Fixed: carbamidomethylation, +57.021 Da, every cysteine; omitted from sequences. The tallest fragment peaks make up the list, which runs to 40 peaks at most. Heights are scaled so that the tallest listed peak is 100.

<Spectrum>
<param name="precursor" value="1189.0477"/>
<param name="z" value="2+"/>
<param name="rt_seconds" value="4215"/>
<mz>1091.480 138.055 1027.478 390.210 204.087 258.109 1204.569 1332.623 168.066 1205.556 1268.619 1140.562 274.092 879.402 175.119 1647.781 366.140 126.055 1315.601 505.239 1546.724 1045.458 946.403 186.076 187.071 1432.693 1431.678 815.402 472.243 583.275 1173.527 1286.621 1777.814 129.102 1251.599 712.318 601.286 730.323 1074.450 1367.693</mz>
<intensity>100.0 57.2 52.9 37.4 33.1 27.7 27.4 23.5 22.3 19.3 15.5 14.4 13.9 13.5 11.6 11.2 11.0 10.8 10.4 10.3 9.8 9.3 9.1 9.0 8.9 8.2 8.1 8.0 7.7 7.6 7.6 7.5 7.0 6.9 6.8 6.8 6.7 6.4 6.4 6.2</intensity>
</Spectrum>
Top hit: GEALTEETDVQLPDNM[+15.9949]IDGSAR
Confidence: near certain
Elemental formula: C96H157N27O41S
Order not fixed by the main ion series: G1-E2, L4-T5, P13-D14, N15-I17, G19-A21
Peak assignments: 175.119 = y1, 187.071 = b2, 258.109 = b3, 390.210 = y4, 472.243 = b5, 505.239 = y5, 583.275 = b6-18, 601.286 = b6, 712.318 = b7-18, 730.323 = b7, 815.402 = y8-64, 879.402 = y8, 946.403 = b9, 1027.478 = b10-18, 1045.458 = b10, 1074.450 = y10-17, 1091.480 = y10, 1140.562 = y11-64, 1173.527 = b11, 1204.569 = y11, 1268.619 = b12-18, 1286.621 = b12, 1315.601 = y12-17, 1332.623 = y12, 1367.693 = y13-64, 1431.678 = y13, 1432.693 = y13 isotope, 1546.724 = y14, 1647.781 = y15

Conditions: The sample derives from Dicentrarchus labrax. Recorded for this sample: material: blood serum. Digestion enzyme: trypsin. Note that the instrument was Orbitrap Exploris 480.